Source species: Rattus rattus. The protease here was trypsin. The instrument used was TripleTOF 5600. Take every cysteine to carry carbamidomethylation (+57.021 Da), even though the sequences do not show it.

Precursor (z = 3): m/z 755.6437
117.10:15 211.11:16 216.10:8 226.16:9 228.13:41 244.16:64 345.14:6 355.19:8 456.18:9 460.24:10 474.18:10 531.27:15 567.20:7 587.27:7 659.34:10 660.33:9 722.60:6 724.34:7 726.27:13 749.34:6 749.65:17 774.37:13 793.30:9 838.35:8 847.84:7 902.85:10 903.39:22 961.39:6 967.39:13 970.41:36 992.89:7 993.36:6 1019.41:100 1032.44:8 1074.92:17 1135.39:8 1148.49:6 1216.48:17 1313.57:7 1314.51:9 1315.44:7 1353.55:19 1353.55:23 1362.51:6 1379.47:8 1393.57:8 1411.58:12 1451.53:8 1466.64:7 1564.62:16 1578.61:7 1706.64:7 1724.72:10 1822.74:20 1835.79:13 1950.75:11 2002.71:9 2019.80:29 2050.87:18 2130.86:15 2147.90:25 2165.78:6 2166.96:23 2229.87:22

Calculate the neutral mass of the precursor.
Applying (m/z − 1.00728) × 3 yields 2263.909 Da.

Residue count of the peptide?
The peptide is 19 residues long.

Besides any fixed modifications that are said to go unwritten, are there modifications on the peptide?
Yes. Modification(s): phosphorylation on S9.

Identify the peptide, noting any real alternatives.
  VQSQEEIHS(ph)DEEDQASEPK: 99%

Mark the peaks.
244.16: y2; 460.24: y4; 531.27: y5; 659.34: y6; 774.37: y7; 1032.44: y9; 1451.53: y12; 726.27: y12^2+; 1564.62: y13; 1950.75: y16; 1019.41: y17^2+; 228.13: b2; 1362.51: b11; 1353.55: y12-H3PO4; 1466.64: y13-H3PO4; 1724.72: y15-H3PO4; 902.85: y15-H2O^2+; 2019.80: y17-H2O; 970.41: y17-H3PO4^2+; 1074.92: y18-NH3^2+; 211.11: b2-NH3; 1393.57: b12-H3PO4; 749.65: precursor-H2O^3+; 474.18: int(SQEE)